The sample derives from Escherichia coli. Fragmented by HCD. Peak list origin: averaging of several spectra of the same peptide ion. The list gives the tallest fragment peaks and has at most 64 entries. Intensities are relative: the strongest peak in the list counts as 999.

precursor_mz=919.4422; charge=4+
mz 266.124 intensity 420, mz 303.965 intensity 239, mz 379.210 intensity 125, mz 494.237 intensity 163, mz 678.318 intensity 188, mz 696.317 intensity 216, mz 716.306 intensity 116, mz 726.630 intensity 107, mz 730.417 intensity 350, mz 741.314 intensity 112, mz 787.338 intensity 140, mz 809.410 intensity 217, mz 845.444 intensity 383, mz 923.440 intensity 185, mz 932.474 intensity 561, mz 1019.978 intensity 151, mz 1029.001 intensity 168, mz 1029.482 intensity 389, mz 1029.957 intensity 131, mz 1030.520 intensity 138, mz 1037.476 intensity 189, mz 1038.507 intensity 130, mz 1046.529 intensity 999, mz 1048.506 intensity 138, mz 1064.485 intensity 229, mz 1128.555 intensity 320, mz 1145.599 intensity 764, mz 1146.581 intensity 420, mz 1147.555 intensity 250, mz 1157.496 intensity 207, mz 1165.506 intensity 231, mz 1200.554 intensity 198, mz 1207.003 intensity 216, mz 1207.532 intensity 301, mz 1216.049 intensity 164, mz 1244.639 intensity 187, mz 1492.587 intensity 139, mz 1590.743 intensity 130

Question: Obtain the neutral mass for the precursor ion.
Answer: 3673.740 Da = 4 × (m/z − 1.00728).

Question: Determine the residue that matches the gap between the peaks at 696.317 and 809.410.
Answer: For a gap of 113.093, the match is leucine or isoleucine (L/I), with residue mass 113.084.

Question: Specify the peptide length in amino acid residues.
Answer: Peptide length = 35 residues.

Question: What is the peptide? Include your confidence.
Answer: GHALDTTLNGGYQYVHNGGTASDTVVNSDGWQIVK - 99%

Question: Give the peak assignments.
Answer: b3 266.124; b4 379.210; b5 494.237; b7-H2O 678.318; b7 696.317; y6 730.417; b15-NH3++ 787.338; b8 809.410; y7 845.444; b9 923.440; y8 932.474; b20-H2O++ 1019.978; b20++ 1029.001; y9-NH3 1029.482; b11 1037.476; y9 1046.529; b21++ 1064.485; y10-NH3 1128.555; y10 1145.599; b23++ 1165.506; b12 1200.554; b24-H2O++ 1207.003; b24-NH3++ 1207.532; b24++ 1216.049; y11 1244.639; b15 1590.743